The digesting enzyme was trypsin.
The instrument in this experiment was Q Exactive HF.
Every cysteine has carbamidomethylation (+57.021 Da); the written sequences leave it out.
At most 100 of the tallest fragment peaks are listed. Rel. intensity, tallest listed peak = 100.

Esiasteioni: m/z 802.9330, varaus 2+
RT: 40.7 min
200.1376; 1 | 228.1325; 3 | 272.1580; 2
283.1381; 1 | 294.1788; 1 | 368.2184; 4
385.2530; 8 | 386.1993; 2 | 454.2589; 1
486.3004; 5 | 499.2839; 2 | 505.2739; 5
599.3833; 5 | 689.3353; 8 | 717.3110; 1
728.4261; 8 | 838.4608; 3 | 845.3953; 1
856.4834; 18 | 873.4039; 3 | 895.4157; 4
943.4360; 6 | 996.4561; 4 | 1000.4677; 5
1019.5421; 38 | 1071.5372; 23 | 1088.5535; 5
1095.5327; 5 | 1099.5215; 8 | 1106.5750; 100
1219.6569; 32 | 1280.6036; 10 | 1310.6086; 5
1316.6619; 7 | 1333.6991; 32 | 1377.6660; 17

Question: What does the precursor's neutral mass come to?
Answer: It is 1603.851 Da, since (m/z − 1.00728) × 2 gives that value.

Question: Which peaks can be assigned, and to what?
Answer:
200.1376 internal LN-CO
228.1325 internal LN
272.1580 b3+
385.2530 y3+
386.1993 b4+
486.3004 y4+
499.2839 b5+
599.3833 y5+
728.4261 y6+
856.4834 y7+
1019.5421 y8+
1106.5750 y9+
1219.6569 y10+
1316.6619 y11-NH3+
1333.6991 y11+

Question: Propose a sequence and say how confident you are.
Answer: SALNLSYQELTPLR [0.99]

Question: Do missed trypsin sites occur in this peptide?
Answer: It has none.

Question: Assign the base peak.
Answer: The ion y9+ accounts for m/z 1106.5750: the last 9 residues (SYQELTPLR), charge 1+.

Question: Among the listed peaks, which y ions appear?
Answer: y3, y4, y5, y6, y7, y8, y9, y10 and y11.